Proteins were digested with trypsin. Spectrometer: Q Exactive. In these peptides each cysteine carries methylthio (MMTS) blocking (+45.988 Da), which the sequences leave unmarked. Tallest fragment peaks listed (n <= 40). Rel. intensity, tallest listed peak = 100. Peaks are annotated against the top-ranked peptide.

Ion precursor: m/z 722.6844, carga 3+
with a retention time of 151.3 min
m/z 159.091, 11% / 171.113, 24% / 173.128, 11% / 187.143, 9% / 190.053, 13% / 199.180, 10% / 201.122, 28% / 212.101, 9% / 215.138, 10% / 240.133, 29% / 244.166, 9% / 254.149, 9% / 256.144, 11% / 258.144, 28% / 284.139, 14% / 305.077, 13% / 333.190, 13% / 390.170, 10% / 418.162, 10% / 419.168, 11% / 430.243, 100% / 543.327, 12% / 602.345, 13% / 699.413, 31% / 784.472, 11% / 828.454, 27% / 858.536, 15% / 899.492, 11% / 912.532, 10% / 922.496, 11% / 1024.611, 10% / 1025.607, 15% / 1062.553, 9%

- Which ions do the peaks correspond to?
    333.190 y2 +WK
  430.243 y3 +P
  543.327 y4 +L
  699.413 y6 +GV
  828.454 y7 +E
  899.492 y8 +A
  1062.553 y9 +Y
  171.113 b2 +GL
  258.144 b3 +S
  240.133 b3-H2O
  173.128 int. LS-CO
  201.122 int. LS
  256.144 int. PW-CO
  284.139 int. PW
  159.091 immonium W

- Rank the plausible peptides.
  GLSLEEVNDM[+15.9949]YAEGVLPWK (confidence 0.99)

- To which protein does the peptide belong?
  Low-affinity glucose transporter HXT1 (HXT1, P32465), residues 518 to 536.